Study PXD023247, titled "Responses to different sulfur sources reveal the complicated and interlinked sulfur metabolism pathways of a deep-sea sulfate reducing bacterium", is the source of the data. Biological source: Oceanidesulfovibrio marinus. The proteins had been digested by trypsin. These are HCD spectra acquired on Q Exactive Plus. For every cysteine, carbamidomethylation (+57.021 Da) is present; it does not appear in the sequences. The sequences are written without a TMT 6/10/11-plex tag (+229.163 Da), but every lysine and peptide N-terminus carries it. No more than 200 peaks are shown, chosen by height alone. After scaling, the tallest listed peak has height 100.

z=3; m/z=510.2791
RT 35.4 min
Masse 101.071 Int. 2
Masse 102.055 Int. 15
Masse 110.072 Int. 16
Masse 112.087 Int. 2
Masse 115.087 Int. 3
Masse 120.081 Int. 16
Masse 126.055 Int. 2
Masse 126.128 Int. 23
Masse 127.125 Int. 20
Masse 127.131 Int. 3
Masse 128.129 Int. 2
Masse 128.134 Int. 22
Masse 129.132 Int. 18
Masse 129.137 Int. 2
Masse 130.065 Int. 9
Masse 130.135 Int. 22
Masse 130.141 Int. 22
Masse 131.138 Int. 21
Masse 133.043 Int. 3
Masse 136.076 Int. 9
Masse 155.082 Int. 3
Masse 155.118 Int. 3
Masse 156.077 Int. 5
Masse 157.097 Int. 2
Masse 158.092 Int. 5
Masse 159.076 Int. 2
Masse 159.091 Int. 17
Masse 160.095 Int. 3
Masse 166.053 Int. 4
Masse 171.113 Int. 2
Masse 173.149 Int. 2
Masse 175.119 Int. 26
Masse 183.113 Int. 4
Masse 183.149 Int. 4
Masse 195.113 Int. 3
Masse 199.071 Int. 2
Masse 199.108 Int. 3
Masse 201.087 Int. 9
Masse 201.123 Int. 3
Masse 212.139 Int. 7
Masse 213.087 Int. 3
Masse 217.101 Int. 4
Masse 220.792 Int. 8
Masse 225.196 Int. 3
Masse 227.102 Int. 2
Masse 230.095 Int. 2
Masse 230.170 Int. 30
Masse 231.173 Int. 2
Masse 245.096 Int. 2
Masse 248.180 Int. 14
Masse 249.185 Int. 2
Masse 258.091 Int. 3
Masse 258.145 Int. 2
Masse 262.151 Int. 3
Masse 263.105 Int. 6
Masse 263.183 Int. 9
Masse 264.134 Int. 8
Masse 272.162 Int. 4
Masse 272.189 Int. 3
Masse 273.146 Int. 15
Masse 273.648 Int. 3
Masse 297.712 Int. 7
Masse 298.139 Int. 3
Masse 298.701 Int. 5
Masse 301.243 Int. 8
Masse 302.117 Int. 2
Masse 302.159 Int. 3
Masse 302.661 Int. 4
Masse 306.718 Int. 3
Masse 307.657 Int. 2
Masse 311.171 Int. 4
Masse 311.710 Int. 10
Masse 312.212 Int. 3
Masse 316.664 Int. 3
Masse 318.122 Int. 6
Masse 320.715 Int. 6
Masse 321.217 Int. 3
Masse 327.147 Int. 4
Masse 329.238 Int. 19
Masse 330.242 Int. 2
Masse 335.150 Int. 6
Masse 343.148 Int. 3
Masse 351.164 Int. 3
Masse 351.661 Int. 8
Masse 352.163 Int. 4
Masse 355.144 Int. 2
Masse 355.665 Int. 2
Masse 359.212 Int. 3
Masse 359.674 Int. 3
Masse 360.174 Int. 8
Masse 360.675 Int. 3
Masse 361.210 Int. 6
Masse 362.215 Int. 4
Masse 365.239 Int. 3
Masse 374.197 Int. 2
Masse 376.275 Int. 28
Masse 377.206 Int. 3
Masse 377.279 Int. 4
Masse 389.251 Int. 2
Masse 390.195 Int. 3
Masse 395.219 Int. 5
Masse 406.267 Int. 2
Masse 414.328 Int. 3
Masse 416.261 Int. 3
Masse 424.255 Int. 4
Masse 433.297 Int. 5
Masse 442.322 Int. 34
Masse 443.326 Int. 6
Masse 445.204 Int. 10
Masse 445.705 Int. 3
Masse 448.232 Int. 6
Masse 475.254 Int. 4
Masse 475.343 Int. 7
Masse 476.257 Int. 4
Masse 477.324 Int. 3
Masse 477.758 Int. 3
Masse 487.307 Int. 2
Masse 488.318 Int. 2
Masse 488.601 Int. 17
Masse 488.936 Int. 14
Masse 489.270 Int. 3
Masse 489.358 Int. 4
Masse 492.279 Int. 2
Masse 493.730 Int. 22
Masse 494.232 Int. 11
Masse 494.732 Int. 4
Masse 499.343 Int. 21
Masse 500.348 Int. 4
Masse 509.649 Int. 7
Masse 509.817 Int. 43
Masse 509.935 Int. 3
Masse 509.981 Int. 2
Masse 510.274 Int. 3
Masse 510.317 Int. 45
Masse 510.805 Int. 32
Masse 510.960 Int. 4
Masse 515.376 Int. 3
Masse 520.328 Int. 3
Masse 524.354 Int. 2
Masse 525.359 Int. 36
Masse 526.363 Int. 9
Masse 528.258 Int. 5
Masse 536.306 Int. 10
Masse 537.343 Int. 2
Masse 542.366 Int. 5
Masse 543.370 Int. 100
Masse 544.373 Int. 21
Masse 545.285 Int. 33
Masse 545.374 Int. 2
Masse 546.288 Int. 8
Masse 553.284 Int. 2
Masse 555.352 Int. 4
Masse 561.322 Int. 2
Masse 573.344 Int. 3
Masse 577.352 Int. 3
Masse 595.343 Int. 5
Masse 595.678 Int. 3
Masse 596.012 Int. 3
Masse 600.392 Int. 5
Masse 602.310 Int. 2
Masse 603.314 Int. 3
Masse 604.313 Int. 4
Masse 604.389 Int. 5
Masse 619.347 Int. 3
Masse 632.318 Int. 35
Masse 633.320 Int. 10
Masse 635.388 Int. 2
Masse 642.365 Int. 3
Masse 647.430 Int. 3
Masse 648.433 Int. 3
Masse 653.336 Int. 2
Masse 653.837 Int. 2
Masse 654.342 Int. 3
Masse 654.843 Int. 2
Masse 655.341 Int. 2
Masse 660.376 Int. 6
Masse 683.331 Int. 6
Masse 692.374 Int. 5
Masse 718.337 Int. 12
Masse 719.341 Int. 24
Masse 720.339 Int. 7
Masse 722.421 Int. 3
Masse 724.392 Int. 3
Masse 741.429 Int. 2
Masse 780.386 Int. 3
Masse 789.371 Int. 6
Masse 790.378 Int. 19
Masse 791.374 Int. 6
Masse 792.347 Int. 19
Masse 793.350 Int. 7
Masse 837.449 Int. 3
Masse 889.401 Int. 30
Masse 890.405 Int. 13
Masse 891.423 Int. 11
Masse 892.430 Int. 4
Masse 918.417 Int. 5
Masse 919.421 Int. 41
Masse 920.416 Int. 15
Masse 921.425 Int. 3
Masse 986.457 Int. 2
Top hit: VITPPCSPLCR, 0.99
PTMs: only the fixed ones; Formula: C63[13C]4H114N17[15N]O18S2; Monoisotopic mass: 1527.8104 Da; Precursor error: +3.3 ppm; Share of listed intensity explained: 45%; Cleavages seen: 10 of 10; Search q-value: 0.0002; Source protein: HD family phosphohydrolase (DQK91_17935, A0A6P1ZDN7); Location: 30-40; Organism: Oceanidesulfovibrio marinus
Identified fragments:
m/z 112.087: imm R-NH3
m/z 126.128: reporter
m/z 127.125: reporter
m/z 127.131: reporter
m/z 128.129: reporter
m/z 128.134: reporter
m/z 129.132: reporter
m/z 129.137: reporter
m/z 130.135: reporter
m/z 130.141: reporter
m/z 131.138: reporter
m/z 133.043: imm C(cam)
m/z 158.092: y1-NH3
m/z 171.113: internal TP-CO
m/z 175.119: y1
m/z 195.113: internal PP
m/z 199.108: internal TP
m/z 230.095: internal PC-CO
m/z 230.170: intact tag
m/z 231.173: intact tag isotope
m/z 258.091: internal PC
m/z 273.146: y4++
m/z 273.648: y4++ isotope
m/z 301.243: a1
m/z 307.657: y5-H2O++
m/z 316.664: y5++
m/z 318.122: y2-NH3
m/z 329.238: b1
m/z 330.242: b1 isotope
m/z 335.150: y2
m/z 355.144: internal PPC
m/z 414.328: a2
m/z 442.322: b2
m/z 443.326: b2 isotope
m/z 445.204: y7++
m/z 445.705: y7++ isotope
m/z 448.232: y3
m/z 493.730: y8++
m/z 494.232: y8++ isotope
m/z 494.732: y8++ 2nd isotope
m/z 510.274: precursor+++
m/z 515.376: a3
m/z 525.359: b3-H2O
m/z 526.363: b3-H2O isotope
m/z 528.258: y4-NH3
m/z 543.370: b3
m/z 544.373: b3 isotope
m/z 545.285: y4
m/z 545.374: b3 2nd isotope
m/z 546.288: y4 isotope
m/z 632.318: y5
m/z 633.320: y5 isotope
m/z 792.347: y6
m/z 793.350: y6 isotope
m/z 889.401: y7
m/z 890.405: y7 isotope
m/z 986.457: y8